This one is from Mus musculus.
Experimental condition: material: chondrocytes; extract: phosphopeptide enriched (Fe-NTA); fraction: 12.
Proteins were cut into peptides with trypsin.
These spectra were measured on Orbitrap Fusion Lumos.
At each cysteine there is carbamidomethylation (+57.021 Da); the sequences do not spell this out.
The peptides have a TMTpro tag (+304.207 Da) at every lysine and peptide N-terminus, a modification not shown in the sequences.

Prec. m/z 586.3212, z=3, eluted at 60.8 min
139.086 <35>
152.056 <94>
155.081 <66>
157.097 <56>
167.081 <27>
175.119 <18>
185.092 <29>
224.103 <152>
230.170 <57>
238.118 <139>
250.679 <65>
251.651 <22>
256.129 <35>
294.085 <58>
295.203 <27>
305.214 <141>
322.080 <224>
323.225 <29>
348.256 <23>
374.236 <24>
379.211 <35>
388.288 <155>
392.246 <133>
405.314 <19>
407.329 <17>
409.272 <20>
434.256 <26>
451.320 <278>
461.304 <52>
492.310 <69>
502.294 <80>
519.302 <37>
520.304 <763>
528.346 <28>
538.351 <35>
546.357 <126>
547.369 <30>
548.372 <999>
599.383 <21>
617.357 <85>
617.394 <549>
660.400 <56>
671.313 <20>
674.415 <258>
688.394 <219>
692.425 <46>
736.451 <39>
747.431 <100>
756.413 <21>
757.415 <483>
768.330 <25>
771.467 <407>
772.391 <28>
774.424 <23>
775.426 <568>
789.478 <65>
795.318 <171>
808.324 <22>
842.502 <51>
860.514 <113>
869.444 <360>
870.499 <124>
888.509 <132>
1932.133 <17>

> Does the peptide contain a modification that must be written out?
Yes, phosphorylation on S9.

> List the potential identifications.
SQPASIPGS(ph)PK (0.99)

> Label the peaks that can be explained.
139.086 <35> ?
152.056 <94> ?
155.081 <66> internal-PG
157.097 <56> ?
167.081 <27> ?
175.119 <18> ?
185.092 <29> ?
224.103 <152> ?
230.170 <57> ?
238.118 <139> internal-PAS-H2O
250.679 <65> ?
251.651 <22> ?
256.129 <35> internal-PAS
294.085 <58> ?
295.203 <27> ?
305.214 <141> intact tag
322.080 <224> internal-PGS(ph)
323.225 <29> ?
348.256 <23> ?
374.236 <24> ?
379.211 <35> ?
388.288 <155> ?
392.246 <133> b1
405.314 <19> ?
407.329 <17> ?
409.272 <20> ?
434.256 <26> ?
451.320 <278> y1
461.304 <52> ?
492.310 <69> a2
502.294 <80> b2-H2O
519.302 <37> ?
520.304 <763> b2
528.346 <28> ?
538.351 <35> ?
546.357 <126> ?
547.369 <30> ?
548.372 <999> y2
599.383 <21> ?
617.357 <85> b3
617.394 <549> y3-H3PO4
660.400 <56> a4
671.313 <20> ?
674.415 <258> y4-H3PO4
688.394 <219> b4
692.425 <46> ?
736.451 <39> ?
747.431 <100> a5
756.413 <21> ?
757.415 <483> b5-H2O
768.330 <25> ?
771.467 <407> y5-H3PO4
772.391 <28> y4
774.424 <23> ?
775.426 <568> b5
789.478 <65> ?
795.318 <171> ?
808.324 <22> ?
842.502 <51> ?
860.514 <113> a6
869.444 <360> y5
870.499 <124> b6-H2O
888.509 <132> b6
1932.133 <17> ?

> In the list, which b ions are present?
b1, b2, b3, b4, b5 and b6.

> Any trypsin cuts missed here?
Missed sites: 0.